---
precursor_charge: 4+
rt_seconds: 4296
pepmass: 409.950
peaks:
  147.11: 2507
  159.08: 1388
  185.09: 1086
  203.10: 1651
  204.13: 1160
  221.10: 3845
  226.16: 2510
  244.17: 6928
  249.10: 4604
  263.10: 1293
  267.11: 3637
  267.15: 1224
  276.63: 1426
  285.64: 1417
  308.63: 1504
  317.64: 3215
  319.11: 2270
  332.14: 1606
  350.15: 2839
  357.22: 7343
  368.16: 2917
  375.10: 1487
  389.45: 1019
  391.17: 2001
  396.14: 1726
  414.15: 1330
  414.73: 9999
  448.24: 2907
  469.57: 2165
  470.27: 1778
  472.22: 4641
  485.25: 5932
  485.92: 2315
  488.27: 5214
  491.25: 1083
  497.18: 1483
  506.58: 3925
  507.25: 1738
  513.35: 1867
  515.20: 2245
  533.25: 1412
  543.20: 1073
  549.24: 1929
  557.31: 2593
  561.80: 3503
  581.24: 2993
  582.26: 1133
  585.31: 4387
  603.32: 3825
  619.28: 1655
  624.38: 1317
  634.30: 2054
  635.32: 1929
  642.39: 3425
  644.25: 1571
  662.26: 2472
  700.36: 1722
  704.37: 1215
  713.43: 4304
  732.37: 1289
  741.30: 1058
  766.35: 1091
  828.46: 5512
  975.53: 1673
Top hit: TEHM[+15.9949]FFDAERIPK
Certainty: 0.99
Other contenders: none close
Modifications: oxidation on M4
Elemental formula: C73H109N19O22S
Matched intensity: 59%
Cleavages seen: 10 of 12
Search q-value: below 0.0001
Order not shown by the fragments: T1-E2, R10-I11
Identified fragments:
m/z 414.73: y(7)^2+
m/z 357.22: y(6)^2+
m/z 244.17: y(2)
m/z 828.46: y(7)
m/z 488.27: y(8)^2+
m/z 472.22: internal-DAER
m/z 249.10: b(4)-18^2+
m/z 713.43: y(6)
m/z 603.32: y(10)-64^2+
m/z 267.11: internal-EH
m/z 561.80: y(9)^2+
m/z 642.39: y(5)
m/z 368.16: b(3)
m/z 350.15: b(3)-18
m/z 226.16: y(2)-18
m/z 147.11: y(1)
m/z 662.26: b(5)
m/z 515.20: b(4)
m/z 469.57: y(11)^3+
m/z 635.32: y(10)^2+
m/z 513.35: y(4)
m/z 470.27: internal-AERI
m/z 396.14: internal-EHM[+15.9949]-18
m/z 975.53: y(8)
m/z 203.10: a(2)
m/z 644.25: b(5)-18
m/z 497.18: b(4)-18
m/z 414.15: internal-EHM[+15.9949]
m/z 624.38: y(5)-18
m/z 263.10: internal-FD

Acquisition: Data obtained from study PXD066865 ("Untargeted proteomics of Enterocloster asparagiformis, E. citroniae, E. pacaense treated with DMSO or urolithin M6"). Experimental condition: material: cell lysate; treatment: vehicle (DMSO); time: 4 h. Protease: trypsin. Data were collected on Orbitrap Fusion.